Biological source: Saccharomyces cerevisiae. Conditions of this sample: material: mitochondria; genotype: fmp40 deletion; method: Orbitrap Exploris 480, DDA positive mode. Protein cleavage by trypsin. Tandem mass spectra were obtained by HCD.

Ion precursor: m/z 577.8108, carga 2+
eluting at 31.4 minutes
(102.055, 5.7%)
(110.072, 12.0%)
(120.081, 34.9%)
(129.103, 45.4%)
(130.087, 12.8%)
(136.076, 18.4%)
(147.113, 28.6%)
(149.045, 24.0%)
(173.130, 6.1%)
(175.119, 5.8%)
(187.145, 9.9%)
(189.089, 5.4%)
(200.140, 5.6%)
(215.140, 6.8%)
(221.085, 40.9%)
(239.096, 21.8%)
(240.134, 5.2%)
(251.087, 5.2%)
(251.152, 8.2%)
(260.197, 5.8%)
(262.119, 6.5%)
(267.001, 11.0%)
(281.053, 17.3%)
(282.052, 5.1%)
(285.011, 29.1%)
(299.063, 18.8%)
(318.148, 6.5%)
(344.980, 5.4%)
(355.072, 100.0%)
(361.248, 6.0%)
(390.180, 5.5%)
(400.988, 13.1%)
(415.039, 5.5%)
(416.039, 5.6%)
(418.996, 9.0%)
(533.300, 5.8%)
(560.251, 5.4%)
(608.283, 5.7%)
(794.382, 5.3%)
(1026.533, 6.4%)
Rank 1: KEEYMLTIK
Conf.: almost certain, 99%
Modifications: none; Calculated mass: 1153.6053 Da; Mass error: +1.5 ppm; Cleavages seen: 4 of 8; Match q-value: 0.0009; Protein: [Pyruvate dehydrogenase (acetyl-transferring)] kinase 1, mitochondrial (PKP1, P40530); Protein's organism: Saccharomyces cerevisiae; Precursor neutral mass: 1153.607 Da; Order not fixed by the main ion series: E2-L6
Matched peaks: 102.055: imm. E | 129.103: y1-H2O | 130.087: y1-NH3 | 136.076: imm. Y | 147.113: y1 | 240.134: b2-H2O | 260.197: y2 | 361.248: y3 | 794.382: b6 | 1026.533: y8